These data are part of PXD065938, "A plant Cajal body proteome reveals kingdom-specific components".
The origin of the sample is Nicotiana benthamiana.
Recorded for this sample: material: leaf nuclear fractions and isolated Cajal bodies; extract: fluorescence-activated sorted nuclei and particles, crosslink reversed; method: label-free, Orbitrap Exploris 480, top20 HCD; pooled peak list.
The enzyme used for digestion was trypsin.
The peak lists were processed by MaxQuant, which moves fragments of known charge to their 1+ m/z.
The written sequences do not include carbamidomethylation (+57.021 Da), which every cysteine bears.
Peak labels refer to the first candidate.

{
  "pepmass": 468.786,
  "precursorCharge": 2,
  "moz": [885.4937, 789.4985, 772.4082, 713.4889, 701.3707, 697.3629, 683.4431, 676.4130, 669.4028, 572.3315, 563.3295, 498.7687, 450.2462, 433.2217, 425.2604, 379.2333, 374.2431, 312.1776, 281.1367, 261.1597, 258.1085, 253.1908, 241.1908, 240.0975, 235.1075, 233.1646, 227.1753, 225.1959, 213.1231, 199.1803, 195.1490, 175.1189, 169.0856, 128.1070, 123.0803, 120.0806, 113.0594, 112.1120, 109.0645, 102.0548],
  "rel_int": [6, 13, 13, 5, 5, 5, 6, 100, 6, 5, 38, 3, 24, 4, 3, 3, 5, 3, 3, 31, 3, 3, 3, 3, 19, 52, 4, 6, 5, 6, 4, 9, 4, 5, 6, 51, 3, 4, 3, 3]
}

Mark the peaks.
y1 +R (175.1189), y3 +FQ (450.2462), y4 +L (563.3295), y5 +L (676.4130), y6 +L (789.4985), b2 +FL (261.1597), b3 +L (374.2431), y3-NH3 (433.2217), a2 (233.1646), internal LL-CO (199.1803), internal LL (227.1753), imm. F (120.0806)

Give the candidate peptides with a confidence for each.
FLLLFQR
Match probability: 99%